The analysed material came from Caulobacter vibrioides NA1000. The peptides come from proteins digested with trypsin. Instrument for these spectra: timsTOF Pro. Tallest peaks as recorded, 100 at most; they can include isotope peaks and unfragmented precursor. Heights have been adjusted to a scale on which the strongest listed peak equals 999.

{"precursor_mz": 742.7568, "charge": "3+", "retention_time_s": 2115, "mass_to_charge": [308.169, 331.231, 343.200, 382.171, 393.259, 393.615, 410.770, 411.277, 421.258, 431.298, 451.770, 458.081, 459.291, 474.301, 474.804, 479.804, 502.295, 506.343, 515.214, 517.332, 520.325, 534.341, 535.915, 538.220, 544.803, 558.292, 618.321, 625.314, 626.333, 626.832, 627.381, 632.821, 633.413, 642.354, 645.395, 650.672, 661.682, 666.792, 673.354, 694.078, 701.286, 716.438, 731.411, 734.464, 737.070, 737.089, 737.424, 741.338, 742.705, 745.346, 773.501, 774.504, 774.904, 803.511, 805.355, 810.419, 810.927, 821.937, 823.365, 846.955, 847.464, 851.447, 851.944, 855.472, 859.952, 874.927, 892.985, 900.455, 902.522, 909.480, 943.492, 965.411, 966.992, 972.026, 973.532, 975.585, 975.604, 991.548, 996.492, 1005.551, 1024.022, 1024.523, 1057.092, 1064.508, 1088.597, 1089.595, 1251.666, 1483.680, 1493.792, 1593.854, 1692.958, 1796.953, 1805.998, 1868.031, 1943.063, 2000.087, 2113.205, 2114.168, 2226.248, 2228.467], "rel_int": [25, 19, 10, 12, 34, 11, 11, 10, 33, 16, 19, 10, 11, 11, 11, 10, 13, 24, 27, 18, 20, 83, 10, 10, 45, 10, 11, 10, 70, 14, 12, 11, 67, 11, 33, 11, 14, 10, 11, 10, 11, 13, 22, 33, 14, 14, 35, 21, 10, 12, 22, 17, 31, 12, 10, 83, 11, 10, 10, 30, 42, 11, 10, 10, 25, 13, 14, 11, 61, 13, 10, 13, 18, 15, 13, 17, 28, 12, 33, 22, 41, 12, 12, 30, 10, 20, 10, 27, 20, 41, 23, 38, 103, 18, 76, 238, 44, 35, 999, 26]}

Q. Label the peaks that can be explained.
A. y3 = 331.231 | internal TLQ = 343.200 | a4 = 393.259 | b4 = 421.258 | y8++ = 451.770 | a5 = 506.343 | y5 = 517.332 | b5 = 534.341 | y10++ = 544.803 | y11++ = 626.333 | y11++ iso1 = 626.832 | y6-H2O = 627.381 | b6 = 633.413 | y6 = 645.395 | b7-H2O = 716.438 | b7 = 734.464 | precursor-NH3+++ = 737.070 | y7 = 773.501 | y7 iso1 = 774.504 | y15++ = 846.955 | b15++ = 855.472 | y8 = 902.522 | y17++ = 972.026 | b9 = 975.604 | y18-H2O++ = 991.548 | y19++ = 1057.092 | y10 = 1088.597 | y11 = 1251.666 | y14 = 1593.854 | b16 = 1796.953 | y16 = 1805.998 | y17 = 1943.063 | y18 = 2000.087 | y19 = 2113.205 | precursor = 2226.248

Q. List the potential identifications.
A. LLGHLVTLQYGEEKQSVIAK, probability 99%

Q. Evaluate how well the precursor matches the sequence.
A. The expected m/z is 742.7546, making the error +3.0 ppm.

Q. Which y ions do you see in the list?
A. y3, y5, y6, y7, y8, y10, y11, y14, y15, y16, y17, y18 and y19.

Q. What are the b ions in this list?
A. b4, b5, b6, b7, b9, b15 and b16.